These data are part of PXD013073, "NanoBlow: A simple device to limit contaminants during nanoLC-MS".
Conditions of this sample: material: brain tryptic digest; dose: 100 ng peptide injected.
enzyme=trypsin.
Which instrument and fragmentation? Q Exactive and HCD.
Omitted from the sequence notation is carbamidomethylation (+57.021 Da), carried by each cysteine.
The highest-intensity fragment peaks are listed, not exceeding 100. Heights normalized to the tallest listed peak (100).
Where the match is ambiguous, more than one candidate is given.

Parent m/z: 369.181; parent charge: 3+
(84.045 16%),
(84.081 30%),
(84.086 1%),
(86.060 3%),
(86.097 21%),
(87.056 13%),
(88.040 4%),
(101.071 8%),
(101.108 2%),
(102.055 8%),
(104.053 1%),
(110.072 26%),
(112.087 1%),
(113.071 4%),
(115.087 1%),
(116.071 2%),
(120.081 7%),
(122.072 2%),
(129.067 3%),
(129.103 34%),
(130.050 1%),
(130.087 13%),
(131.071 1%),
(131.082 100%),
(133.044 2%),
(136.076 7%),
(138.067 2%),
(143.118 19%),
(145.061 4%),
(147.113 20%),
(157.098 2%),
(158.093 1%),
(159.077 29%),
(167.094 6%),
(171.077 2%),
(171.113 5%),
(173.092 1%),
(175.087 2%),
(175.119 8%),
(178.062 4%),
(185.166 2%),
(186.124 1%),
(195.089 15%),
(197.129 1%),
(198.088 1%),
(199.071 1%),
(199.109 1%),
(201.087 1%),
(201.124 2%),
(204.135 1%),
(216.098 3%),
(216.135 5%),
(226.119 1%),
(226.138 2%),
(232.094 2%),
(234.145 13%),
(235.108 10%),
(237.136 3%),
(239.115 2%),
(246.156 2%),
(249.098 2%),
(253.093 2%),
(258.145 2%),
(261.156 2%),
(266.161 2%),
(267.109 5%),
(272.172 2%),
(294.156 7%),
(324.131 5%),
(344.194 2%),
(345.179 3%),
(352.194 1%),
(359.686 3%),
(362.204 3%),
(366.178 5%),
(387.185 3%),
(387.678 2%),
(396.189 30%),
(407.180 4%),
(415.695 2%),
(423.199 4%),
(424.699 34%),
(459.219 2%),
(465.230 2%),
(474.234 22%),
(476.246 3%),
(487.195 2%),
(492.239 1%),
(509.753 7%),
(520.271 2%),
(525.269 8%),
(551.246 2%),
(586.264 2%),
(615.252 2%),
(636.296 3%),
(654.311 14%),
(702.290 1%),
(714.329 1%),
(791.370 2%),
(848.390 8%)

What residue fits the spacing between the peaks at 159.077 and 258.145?
It works out to 99.068, which fits valine (V) (residue mass 99.068).

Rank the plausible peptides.
SAVGHEYQSK, almost certain, 99%

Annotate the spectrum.
84.045 Imm-E-18 | 84.081 Imm-K-17 | 101.071 Imm-Q | 101.108 Imm-K | 102.055 Imm-E | 110.072 Imm-H | 129.103 y1-18 | 130.087 y1-17 | 131.082 a2 | 136.076 Imm-Y | 143.118 internal AV-28 | 147.113 y1 | 157.098 internal VG | 159.077 b2 | 167.094 internal GH-28 | 171.113 internal AV | 173.092 y3-17(2+) | 195.089 internal GH | 198.088 internal QS-18 | 216.098 internal QS | 216.135 y2-18 | 234.145 y2 | 239.115 internal HE-28 | 249.098 internal HE-18 | 258.145 b3 | 267.109 internal HE | 294.156 internal VGH | 324.131 internal GHE | 344.194 y3-18 | 345.179 y3-17 | 362.204 y3 | 387.185 y6-18(2+) | 387.678 y6-17(2+) | 396.189 y6(2+) | 415.695 y7-18(2+) | 423.199 internal VGHE | 424.699 y7(2+) | 465.230 y8-18(2+) | 474.234 y8(2+) | 487.195 internal GHEY | 509.753 y9(2+) | 525.269 y4 | 636.296 y5-18 | 654.311 y5 | 791.370 y6 | 848.390 y7

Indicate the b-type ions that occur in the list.
b2 and b3.

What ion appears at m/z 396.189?
The m/z 396.189 peak is y6(2+), meaning the last 6 residues (HEYQSK), charge 2+.